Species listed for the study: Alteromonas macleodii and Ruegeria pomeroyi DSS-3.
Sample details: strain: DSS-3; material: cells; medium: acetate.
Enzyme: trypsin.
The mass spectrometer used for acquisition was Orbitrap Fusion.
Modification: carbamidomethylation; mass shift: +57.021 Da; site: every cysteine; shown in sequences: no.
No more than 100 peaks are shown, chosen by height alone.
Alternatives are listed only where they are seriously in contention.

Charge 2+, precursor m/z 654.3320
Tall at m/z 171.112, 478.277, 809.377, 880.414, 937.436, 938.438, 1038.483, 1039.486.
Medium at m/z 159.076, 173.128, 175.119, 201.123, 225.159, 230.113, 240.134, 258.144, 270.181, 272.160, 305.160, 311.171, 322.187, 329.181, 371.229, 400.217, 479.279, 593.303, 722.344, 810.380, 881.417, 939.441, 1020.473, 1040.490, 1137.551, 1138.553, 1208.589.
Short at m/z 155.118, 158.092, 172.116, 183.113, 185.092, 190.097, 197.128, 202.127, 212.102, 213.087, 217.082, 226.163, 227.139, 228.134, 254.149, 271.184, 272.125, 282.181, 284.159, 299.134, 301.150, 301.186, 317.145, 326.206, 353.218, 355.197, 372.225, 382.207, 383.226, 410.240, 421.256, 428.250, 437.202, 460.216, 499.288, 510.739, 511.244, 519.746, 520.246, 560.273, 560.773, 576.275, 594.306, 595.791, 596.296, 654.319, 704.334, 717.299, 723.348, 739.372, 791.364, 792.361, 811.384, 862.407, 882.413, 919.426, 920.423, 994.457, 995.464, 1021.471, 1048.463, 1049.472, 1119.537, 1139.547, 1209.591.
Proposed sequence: VAVTGASEDGVFR
Conf.: 99%
PTMs: none | Elemental formula: C56H90N16O20 | Backbone bonds with an ion: 12 of 12 | Protein: Carbon monoxide dehydrogenase, medium subunit, putative (SPO1520, Q5LT94) | Residues: 197-209 | Neutral mass: 1306.649 Da
Ions assigned: y1-NH3 158.092, internal TG 159.076, b2 171.112, b2 M+1 172.116, internal VT-CO 173.128, y1 175.119, internal VT-H2O 183.113, internal VT 201.123, internal VT M+1 202.127, internal TGA-H2O 212.102, internal SE 217.082, internal TGA 230.113, internal VTG-H2O 240.134, internal AVT-H2O 254.149, internal VTG 258.144, b3 270.181, b3 M+1 271.184, internal DGV 272.125, internal AVT 272.160, y2-NH3 305.160, internal TGAS 317.145, y2 322.187, internal AVTG 329.181, b4-H2O 353.218, b4 371.229, b5-H2O 410.240, y3 421.256, b5 428.250, y9-H2O 2+ 460.216, y4 478.277, y4 M+1 479.279, b6 499.288, y10-H2O 2+ 510.739, y10-H2O 2+ M+1 511.244, y10 2+ 519.746, y10 2+ M+1 520.246, y11-H2O 2+ 560.273, y11-H2O 2+ M+1 560.773, y5-NH3 576.275, y5 593.303, y5 M+1 594.306, y12-H2O 2+ 595.791, y12-H2O 2+ M+1 596.296, y6-H2O 704.334, y6 722.344, y6 M+1 723.348, y7-H2O 791.364, y7-H2O M+1 792.361, y7 809.377, y7 M+1 810.380, y7 M+2 811.384, y8-H2O 862.407, y8 880.414, y8 M+1 881.417, y8 M+2 882.413, y9-H2O 919.426, y9-H2O M+1 920.423, y9 937.436, y9 M+1 938.438, y9 M+2 939.441, y10-H2O 1020.473, y10-H2O M+1 1021.471, y10 1038.483, y10 M+1 1039.486, y10 M+2 1040.490, y11-H2O 1119.537, y11 1137.551, y11 M+1 1138.553, y11 M+2 1139.547, y12 1208.589, y12 M+1 1209.591